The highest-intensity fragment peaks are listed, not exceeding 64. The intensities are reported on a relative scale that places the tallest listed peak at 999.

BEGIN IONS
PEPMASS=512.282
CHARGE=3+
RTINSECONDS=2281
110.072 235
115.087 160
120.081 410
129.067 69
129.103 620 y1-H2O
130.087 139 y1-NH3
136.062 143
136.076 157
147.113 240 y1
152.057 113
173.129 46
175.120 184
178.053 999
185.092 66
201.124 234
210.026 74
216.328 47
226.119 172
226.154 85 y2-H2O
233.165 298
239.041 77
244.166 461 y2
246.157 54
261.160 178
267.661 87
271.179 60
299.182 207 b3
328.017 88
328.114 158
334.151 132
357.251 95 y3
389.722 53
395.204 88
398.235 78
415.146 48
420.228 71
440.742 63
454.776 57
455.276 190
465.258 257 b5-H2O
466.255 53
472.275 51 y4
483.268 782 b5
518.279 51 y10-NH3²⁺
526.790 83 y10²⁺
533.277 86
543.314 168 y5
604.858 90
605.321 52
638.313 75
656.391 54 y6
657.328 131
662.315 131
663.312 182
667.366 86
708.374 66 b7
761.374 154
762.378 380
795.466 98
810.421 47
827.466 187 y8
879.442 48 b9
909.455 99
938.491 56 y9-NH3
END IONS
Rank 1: RAAPSPQGNIAN(+0.98)LPK
Certainty: secure
Formula: C66H111N21O21
Calculated mass: 1533.8263 Da
Backbone bonds with an ion: 9 of 14
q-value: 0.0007
From protein: Uncharacterized protein (Esi_0012_0107, D8LDI8)
Organism: Ectocarpus siliculosus
Observed mass: 1533.824 Da
Order taken from the database: R1-A3, P4-S5, P6-Q7, G8-N9

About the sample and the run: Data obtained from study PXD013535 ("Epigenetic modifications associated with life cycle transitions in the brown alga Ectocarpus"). The biological material was derived from Ectocarpus siliculosus. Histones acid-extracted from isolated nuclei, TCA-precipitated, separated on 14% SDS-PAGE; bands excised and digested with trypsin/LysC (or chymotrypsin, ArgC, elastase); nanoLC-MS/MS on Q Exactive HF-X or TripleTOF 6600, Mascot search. Experimental condition: strain: Ec32; material: histones from isolated nuclei; extract: acid-extracted histones, SDS-PAGE gel band, protease digest. Enzyme used for proteolysis: trypsin. Which instrument and fragmentation? Q Exactive HF-X and HCD.